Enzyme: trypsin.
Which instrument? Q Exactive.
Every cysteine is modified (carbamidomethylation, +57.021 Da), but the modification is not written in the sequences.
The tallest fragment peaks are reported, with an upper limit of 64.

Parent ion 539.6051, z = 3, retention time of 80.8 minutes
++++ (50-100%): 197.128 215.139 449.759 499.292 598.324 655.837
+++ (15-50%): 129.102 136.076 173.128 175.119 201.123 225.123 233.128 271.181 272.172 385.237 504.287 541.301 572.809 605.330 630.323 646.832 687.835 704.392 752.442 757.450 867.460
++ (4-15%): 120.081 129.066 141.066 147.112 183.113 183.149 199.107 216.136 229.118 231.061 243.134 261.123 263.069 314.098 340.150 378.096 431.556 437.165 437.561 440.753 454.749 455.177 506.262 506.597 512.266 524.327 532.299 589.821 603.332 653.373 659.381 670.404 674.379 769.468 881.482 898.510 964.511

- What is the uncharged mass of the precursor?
  Neutral mass = 3 × (m/z − 1.00728) = 1615.793 Da.

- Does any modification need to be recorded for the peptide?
  Yes. What should be reported: oxidation on M5.

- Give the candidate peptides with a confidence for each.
  ELDDM(ox)VEVELRPR
Confidence: 0.99

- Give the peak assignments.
  y(1) 175.119
internal-LD-CO 201.123
a(2) 215.139
b(2)-H2O 225.123
internal-LD 229.118
internal-DD 231.061
b(2) 243.134
internal-DM(ox) 263.069
y(4)++ 271.181
y(2) 272.172
b(3)-H2O 340.150
internal-DDM(ox) 378.096
y(6)++ 385.237
y(7)-H2O++ 440.753
y(7)++ 449.759
b(4)-H2O 455.177
y(8)++ 499.292
y(4)-NH3 524.327
y(9)++ 572.809
y(10)-CH4SO++ 598.324
y(10)++ 630.323
y(5)-NH3 653.373
y(11)-CH4SO++ 655.837
y(5) 670.404
y(11)++ 687.835
y(6)-NH3 752.442
y(6) 769.468
y(7)-NH3 881.482
y(7) 898.510

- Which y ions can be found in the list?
  y1, y2, y4, y5, y6, y7, y8, y9, y10 and y11.

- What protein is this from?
  Dolichyl-diphosphooligosaccharide--protein glycosyltransferase subunit 1 (MEDL_18296, A0A8S3R481), residues 842 to 854 (not unique: other genes encoding it, 1).

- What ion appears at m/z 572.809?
  The ion at m/z 572.809 is y(9)++, corresponding to the last 9 residues (MVEVELRPR), charge 2+.